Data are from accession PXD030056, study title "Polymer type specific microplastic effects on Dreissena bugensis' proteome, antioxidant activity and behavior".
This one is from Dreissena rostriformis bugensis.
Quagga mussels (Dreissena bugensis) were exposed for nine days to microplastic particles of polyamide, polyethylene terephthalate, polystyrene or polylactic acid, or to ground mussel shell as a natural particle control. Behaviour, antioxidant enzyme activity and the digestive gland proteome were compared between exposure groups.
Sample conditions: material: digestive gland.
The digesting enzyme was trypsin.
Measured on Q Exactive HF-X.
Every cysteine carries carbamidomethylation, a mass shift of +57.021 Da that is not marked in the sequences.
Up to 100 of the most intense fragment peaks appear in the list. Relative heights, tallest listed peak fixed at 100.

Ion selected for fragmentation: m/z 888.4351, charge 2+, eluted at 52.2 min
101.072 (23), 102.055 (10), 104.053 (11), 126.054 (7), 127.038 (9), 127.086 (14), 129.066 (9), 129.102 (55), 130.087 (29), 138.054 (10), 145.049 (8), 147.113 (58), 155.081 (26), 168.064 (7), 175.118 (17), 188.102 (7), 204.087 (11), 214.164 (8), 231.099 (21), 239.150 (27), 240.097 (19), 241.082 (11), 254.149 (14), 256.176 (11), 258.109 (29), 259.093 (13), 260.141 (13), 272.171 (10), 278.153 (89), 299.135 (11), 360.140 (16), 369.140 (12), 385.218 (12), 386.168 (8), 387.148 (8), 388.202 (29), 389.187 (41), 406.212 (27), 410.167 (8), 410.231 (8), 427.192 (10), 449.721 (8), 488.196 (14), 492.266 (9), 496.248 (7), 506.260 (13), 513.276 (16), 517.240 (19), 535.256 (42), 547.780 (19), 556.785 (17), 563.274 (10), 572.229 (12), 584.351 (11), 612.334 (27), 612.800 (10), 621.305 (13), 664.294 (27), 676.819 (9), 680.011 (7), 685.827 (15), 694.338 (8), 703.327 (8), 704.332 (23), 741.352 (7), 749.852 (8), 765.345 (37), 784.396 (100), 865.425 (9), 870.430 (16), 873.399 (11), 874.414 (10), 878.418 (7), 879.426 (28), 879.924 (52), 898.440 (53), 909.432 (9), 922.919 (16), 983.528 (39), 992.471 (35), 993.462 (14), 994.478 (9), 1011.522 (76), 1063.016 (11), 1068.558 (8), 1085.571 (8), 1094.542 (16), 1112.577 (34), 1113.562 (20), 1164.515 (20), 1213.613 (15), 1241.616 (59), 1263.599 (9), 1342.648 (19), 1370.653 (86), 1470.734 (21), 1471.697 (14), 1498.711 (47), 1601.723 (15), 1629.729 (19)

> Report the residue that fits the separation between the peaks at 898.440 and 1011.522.
The gap amounts to 113.082; the matching residue is leucine or isoleucine (L/I) at residue mass 113.084.

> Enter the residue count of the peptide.
Length: 15 residues.

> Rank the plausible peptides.
VREQVGDNITEQ[+0.9840]QMK, 99%

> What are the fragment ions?
mz,ion
147.113,y1
278.153,y2
406.212,y3
535.256,y4
664.294,y5
765.345,y6
878.418,y7
992.471,y8
1164.515,y10
1263.599,y11
256.176,b2
385.218,b3
513.276,b4
784.396,b7
898.440,b8
449.721,b8²⁺
1011.522,b9
506.260,b9²⁺
1112.577,b10
556.785,b10²⁺
1241.616,b11
621.305,b11²⁺
1370.653,b12
685.827,b12²⁺
1498.711,b13
749.852,b13²⁺
1629.729,b14
129.102,y1-H2O
130.087,y1-NH3
260.141,y2-H2O
388.202,y3-H2O
389.187,y3-NH3
517.240,y4-H2O
239.150,b2-NH3
496.248,b4-NH3
994.478,b9-NH3
1094.542,b10-H2O
547.780,b10-H2O²⁺
612.800,b11-NH3²⁺
676.819,b12-H2O²⁺
741.352,b13-NH3²⁺
983.528,a9
1213.613,a11
879.426,p-H2O²⁺
879.924,p-NH3²⁺
231.099,TE internal
240.097,EQ-H2O internal
241.082,EQ[+0.9840]-H2O internal
258.109,EQ internal
259.093,EQ[+0.9840] internal
360.140,TEQ[+0.9840] internal
369.140,EQ[+0.9840]Q-H2O internal
386.168,VGDN internal
387.148,EQ[+0.9840]Q internal
488.196,TEQ[+0.9840]Q internal
101.072,imm. Q
102.055,imm. E
104.053,imm. M

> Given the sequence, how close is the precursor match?
The theoretical m/z is 888.4333, which gives an error of +2.1 ppm.

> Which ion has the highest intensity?
At m/z 784.396: b7, corresponding to the first 7 residues (VREQVGD), charge 1+.

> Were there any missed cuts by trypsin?
After R2; 1 in total.